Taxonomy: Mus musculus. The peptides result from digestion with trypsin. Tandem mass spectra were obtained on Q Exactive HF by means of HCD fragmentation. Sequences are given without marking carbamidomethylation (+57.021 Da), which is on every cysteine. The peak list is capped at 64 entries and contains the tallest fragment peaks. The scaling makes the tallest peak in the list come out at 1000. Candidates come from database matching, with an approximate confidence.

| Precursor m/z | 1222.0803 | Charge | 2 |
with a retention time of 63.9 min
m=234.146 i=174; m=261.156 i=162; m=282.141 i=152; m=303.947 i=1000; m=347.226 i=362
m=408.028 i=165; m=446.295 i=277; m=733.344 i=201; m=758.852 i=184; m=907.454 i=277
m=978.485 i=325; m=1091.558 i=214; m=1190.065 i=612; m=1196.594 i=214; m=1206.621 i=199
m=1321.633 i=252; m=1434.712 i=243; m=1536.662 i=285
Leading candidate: EKSEMKM(ox)EIDDLASNMEVISK
Reliability: tentative
Competing matches: EKSEM(ox)KMEIDDLASNMEVISK (tentative)
These differ only in where the modification sits.
Taxon: Mus musculus; Observed mass: 2442.146 Da
Identified fragments (top candidate): y2 (234.146), y3 (347.226), y4 (446.295), b6 (733.344), y8 (907.454), y9 (978.485), y10 (1091.558), prec-CH4SO²⁺ (1190.065), y11 (1206.621), y12 (1321.633), y13 (1434.712), b13 (1536.662)